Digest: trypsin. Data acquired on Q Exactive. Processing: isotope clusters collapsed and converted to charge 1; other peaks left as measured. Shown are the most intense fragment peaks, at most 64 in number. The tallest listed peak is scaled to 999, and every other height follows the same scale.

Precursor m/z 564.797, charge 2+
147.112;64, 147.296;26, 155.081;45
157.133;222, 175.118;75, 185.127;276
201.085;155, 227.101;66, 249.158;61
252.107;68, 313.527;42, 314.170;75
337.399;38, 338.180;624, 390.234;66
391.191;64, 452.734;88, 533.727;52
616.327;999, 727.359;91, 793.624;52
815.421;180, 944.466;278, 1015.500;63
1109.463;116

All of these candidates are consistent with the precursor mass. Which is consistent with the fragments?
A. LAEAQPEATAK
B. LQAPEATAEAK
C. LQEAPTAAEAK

A
b and y ions with a match: 8 for A, 2 for B and 2 for C.

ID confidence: very high, 99%
Labelled peaks: 147.112: y1 | 157.133: a2 | 185.127: b2 | 201.085: internal AE | 227.101: internal PE | 314.170: b3 | 390.234: y4 | 616.327: y6 | 727.359: y7-NH3 | 815.421: y8 | 944.466: y9 | 1015.500: y10